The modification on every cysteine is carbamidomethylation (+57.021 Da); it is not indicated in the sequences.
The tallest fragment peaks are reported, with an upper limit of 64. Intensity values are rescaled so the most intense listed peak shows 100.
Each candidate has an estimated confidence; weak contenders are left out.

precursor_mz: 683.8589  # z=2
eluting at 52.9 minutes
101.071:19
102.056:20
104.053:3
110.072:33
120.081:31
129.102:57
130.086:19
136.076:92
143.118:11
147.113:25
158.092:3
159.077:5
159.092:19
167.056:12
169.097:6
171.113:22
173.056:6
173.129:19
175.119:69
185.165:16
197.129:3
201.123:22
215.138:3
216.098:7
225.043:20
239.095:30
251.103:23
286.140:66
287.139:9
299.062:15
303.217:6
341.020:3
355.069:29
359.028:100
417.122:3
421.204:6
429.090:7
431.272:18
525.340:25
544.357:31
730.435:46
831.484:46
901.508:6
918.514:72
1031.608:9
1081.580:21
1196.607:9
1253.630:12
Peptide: LGDYSTWLQKR - 99%
Mods: none | Molecular formula: C62H95N17O18 | Monoisotopic mass: 1365.7041 Da | Precursor mass error: -0.6 ppm | Matched intensity: 52% | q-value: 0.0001 | Measured neutral mass: 1365.703 Da
Fragment matches: 175.119 = y1 +R | 303.217 = y2 +K | 431.272 = y3 +Q | 544.357 = y4 +L | 730.435 = y5 +W | 831.484 = y6 +T | 918.514 = y7 +S | 1081.580 = y8 +Y | 1196.607 = y9 +D | 1253.630 = y10 +G | 171.113 = b2 +LG | 286.140 = b3 +D | 158.092 = y1-17 | 143.118 = a2 | 173.056 = GD internal | 251.103 = YS internal | 101.071 = imm Q | 136.076 = imm Y | 159.092 = imm W

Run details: Source species: Arabidopsis thaliana. Recorded for this sample: strain: Col-0; material: roots; treatment: naphthyl acetic acid; dose: 5 µM; time: 3 days after treatment (17 days growth); medium: 0.3x Murashige and Skoog, 1% sucrose, liquid; extract: anti-GFP co-immunoprecipitation of crosslinked microsomes. Proteins were subjected to digestion with trypsin. Data were collected on Q Exactive.